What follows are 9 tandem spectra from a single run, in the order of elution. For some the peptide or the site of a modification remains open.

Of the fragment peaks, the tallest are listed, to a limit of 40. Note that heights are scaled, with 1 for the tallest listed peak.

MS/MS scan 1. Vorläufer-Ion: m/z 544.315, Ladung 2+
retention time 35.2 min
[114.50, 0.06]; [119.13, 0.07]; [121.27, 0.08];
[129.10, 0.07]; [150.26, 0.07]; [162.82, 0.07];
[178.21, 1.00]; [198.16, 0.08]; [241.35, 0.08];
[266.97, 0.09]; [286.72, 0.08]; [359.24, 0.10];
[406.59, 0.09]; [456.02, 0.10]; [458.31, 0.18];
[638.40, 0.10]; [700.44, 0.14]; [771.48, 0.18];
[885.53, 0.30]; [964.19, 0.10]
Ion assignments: 359.24 y3; 458.31 y4; 700.44 y5; 771.48 y6; 885.53 y7
Best match: TTNAK(gg)VALR
How sure: 0.99
PTMs: a diglycine remnant of ubiquitin on K5
Observed mass: 1086.615 Da

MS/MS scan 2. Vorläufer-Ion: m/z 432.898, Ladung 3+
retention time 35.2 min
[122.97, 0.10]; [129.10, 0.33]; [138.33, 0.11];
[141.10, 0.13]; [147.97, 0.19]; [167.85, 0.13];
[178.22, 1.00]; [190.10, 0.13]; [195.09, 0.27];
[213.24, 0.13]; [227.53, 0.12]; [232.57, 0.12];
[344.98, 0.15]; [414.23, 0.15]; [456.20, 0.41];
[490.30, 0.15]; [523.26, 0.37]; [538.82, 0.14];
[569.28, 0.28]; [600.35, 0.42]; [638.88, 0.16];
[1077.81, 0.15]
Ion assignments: 129.10 y1-H2O; 195.09 b2; 456.20 b4; 569.28 b5; 600.35 y4
Best match: GHFNIQPNK(gg)K
How sure: 0.85
PTMs: a diglycine remnant of ubiquitin on K9
Observed mass: 1295.672 Da

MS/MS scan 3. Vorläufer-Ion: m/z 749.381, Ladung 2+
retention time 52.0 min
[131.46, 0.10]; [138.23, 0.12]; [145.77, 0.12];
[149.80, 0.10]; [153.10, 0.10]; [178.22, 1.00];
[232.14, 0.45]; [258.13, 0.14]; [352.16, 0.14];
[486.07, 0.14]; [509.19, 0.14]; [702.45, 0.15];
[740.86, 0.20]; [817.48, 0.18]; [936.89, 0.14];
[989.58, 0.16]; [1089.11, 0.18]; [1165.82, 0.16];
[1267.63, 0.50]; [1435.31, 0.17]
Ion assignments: 509.19 b5; 702.45 y5; 740.86 precursor-NH3 2+; 817.48 y6; 989.58 y8
Best match: (pyro)-QPGNETADTVLK(gg)K
How sure: 0.80
Could also be: (pyro)-QPGNETADTVLKK(gg) (0.10)
Observed mass: 1496.747 Da

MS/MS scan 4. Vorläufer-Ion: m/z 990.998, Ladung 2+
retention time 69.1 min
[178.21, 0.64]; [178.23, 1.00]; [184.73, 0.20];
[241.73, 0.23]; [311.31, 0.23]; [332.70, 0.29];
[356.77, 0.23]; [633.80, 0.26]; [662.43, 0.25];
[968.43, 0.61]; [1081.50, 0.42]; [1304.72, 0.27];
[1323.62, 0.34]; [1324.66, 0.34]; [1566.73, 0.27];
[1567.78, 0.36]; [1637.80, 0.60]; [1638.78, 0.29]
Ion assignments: 968.43 y9; 1081.50 y10; 1323.62 y12; 1637.80 y16
Best match: TK(gg)AGSVELLGAMAYC(cam)APK
How sure: 0.60
Observed mass: 1979.981 Da

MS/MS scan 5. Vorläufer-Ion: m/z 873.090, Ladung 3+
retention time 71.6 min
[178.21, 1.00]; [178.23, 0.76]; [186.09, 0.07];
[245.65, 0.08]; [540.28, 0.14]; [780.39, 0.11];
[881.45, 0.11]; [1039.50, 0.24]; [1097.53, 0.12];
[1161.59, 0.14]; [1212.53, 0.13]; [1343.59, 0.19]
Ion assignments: 540.28 b5; 780.39 y5; 881.45 y6; 1039.50 y17 2+; 1097.53 y8; 1161.59 b11; 1212.53 y9; 1343.59 y10
Best match: TTTHVPPELGQIMDSETFEK(gg)SR
How sure: 0.90
PTMs: a diglycine remnant of ubiquitin on K20
Observed mass: 2616.248 Da

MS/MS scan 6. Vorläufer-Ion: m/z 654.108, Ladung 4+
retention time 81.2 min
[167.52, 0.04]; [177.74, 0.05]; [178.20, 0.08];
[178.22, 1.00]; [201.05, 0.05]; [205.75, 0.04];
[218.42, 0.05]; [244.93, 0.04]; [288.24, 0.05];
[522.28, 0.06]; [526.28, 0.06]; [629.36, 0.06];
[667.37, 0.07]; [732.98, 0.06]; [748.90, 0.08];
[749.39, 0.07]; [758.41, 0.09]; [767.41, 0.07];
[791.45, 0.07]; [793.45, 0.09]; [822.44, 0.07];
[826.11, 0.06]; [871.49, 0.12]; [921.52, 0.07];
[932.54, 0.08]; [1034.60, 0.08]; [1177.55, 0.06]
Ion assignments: 629.36 y6; 667.37 b11 2+; 748.90 b12 2+; 758.41 y7; 822.44 b13 2+; 871.49 y8
Best match: KLYGK(gg)SPLFGQYFVLENPGTIK
How sure: 0.45
Could also be: K(gg)LYGKSPLFGQYFVLENPGTIK (0.45)
Observed mass: 2612.403 Da

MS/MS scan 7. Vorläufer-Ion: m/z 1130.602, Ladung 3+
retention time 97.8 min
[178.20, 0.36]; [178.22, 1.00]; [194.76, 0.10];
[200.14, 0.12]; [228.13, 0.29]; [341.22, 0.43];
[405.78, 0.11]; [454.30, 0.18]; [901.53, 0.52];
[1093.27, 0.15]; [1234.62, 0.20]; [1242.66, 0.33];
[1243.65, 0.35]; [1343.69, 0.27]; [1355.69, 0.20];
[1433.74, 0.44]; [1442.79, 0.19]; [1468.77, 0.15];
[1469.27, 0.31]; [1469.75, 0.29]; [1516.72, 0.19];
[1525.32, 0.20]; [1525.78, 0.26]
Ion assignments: 200.14 a2; 228.13 b2; 341.22 b3; 454.30 b4; 901.53 y8; 1242.66 y11; 1343.69 y12; 1442.79 y13; 1468.77 y26 2+; 1469.27 y26 2+ M+1
Best match: NLILAGVK(gg)GLTMLDHEQVTPEDPGAQFLIR
How sure: 0.60
Observed mass: 3388.784 Da

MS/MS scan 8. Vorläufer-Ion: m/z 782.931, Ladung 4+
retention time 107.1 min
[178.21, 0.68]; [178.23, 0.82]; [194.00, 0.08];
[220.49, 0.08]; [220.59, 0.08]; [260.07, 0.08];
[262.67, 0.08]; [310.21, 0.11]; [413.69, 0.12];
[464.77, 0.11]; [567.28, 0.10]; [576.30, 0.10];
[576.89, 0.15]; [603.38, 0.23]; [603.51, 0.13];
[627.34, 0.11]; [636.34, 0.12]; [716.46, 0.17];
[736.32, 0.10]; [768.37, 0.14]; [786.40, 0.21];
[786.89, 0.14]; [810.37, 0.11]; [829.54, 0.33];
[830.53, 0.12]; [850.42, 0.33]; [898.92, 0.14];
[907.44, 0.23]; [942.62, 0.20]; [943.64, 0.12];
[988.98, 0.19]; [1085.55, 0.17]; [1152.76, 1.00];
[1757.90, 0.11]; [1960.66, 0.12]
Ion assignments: 567.28 b14 3+; 576.89 y10 2+; 603.38 y5; 627.34 b10-H2O 2+; 636.34 b10 2+; 716.46 y6; 786.40 b13 2+; 829.54 y7; 850.42 b14 2+; 898.92 b15-NH3 2+; 907.44 b15 2+; 942.62 y8; 988.98 b16 2+; 1085.55 b18-NH3 2+; 1152.76 y10
Best match: RPAEK(gg)FLESVEGNQNYPLLLLTLLEK
How sure: 0.90
PTMs: a diglycine remnant of ubiquitin on K5
Observed mass: 3127.695 Da

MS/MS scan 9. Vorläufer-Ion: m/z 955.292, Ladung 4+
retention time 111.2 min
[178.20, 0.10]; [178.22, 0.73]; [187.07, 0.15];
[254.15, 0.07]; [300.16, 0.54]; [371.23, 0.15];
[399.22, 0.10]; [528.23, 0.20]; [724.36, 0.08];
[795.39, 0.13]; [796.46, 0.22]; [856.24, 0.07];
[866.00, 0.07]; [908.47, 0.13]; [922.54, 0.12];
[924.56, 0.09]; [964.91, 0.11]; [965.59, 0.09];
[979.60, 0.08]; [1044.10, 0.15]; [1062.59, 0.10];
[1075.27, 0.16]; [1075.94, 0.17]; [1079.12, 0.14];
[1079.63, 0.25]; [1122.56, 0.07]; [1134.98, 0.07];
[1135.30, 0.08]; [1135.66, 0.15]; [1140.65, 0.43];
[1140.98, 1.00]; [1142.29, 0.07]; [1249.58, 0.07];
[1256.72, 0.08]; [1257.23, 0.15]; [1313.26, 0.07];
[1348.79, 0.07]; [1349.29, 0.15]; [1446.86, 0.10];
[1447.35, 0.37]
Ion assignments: 187.07 b2; 300.16 b3; 371.23 a4; 399.22 b4; 528.23 int PVSED; 796.46 y7; 866.00 y15 2+; 922.54 y16 2+; 924.56 y8; 964.91 y25 3+; 1075.27 y28 3+; 1079.12 y19 2+; 1079.63 y19 2+ M+1; 1122.56 b11; 1135.66 y20 2+; 1140.65 y30 3+; 1140.98 y30 3+ M+1; 1256.72 y21 2+; 1257.23 y21 2+ M+1; 1313.26 y22 2+; 1348.79 y23 2+; 1349.29 y23 2+ M+1; 1446.86 y25 2+
Best match: EGLVPVSEDPVAIK(gg)IAELLENVTLIHKPVSLQPR
How sure: 0.90
PTMs: a diglycine remnant of ubiquitin on K14
Observed mass: 3817.139 Da

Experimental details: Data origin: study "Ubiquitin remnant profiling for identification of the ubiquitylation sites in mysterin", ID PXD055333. Sample: Homo sapiens. Experimental condition: strain: HEK293T; material: cells; genotype: mysterin RING finger mutant (H4014N) overexpression; extract: K-ε-GG ubiquitin remnant peptide enrichment. Cleaved with trypsin. Acquisition details: instrument Orbitrap Fusion Lumos, fragmentation HCD.